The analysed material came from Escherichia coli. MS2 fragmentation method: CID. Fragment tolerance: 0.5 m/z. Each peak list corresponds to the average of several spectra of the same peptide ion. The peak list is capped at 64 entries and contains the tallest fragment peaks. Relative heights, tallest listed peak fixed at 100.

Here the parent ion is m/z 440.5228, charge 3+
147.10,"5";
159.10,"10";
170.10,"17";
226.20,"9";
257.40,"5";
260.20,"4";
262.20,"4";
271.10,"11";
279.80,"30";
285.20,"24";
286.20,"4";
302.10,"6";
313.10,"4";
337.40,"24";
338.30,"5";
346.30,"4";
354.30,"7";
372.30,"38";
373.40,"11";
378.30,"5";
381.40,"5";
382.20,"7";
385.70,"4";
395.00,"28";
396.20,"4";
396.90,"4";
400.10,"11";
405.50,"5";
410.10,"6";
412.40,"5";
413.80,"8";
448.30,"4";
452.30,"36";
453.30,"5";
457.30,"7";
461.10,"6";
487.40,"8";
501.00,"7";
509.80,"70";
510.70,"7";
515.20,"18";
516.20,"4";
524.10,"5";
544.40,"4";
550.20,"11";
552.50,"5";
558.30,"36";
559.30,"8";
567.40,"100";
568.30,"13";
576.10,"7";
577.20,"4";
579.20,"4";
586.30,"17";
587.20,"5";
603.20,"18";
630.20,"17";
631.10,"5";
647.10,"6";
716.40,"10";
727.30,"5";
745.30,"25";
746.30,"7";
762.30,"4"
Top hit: WDDDDDWPKK
Estimated confidence: confident
Alternative assignments: -
Modified residues: none
Formula: C59H78N14O21
Theoretical neutral mass: 1318.5466 Da
Matched intensity: 52%
Protein's organism: Escherichia coli
Stretches of unproven order: P8-K9
Marked peaks:
147.10,"5" (y1);
159.10,"10" (immonium W);
170.10,"17" (unknown);
226.20,"9" (unknown);
257.40,"5" (unknown);
260.20,"4" (unknown);
262.20,"4" (unknown);
271.10,"11" (unknown);
279.80,"30" (y4^2);
285.20,"24" (unknown);
286.20,"4" (unknown);
302.10,"6" (b2);
313.10,"4" (unknown);
337.40,"24" (y5^2);
338.30,"5" (unknown);
346.30,"4" (unknown);
354.30,"7" (unknown);
372.30,"38" (y3);
373.40,"11" (y3 isotope);
378.30,"5" (unknown);
381.40,"5" (unknown);
382.20,"7" (unknown);
385.70,"4" (unknown);
395.00,"28" (y6^2);
396.20,"4" (unknown);
396.90,"4" (unknown);
400.10,"11" (unknown);
405.50,"5" (unknown);
410.10,"6" (unknown);
412.40,"5" (unknown);
413.80,"8" (unknown);
448.30,"4" (unknown);
452.30,"36" (y7^2);
453.30,"5" (unknown);
457.30,"7" (unknown);
461.10,"6" (unknown);
487.40,"8" (unknown);
501.00,"7" (unknown);
509.80,"70" (y8^2);
510.70,"7" (unknown);
515.20,"18" (unknown);
516.20,"4" (unknown);
524.10,"5" (unknown);
544.40,"4" (unknown);
550.20,"11" (unknown);
552.50,"5" (unknown);
558.30,"36" (y4);
559.30,"8" (y4 isotope);
567.40,"100" (y9^2);
568.30,"13" (unknown);
576.10,"7" (unknown);
577.20,"4" (unknown);
579.20,"4" (unknown);
586.30,"17" (unknown);
587.20,"5" (unknown);
603.20,"18" (unknown);
630.20,"17" (unknown);
631.10,"5" (unknown);
647.10,"6" (b5);
716.40,"10" (unknown);
727.30,"5" (unknown);
745.30,"25" (unknown);
746.30,"7" (unknown);
762.30,"4" (b6)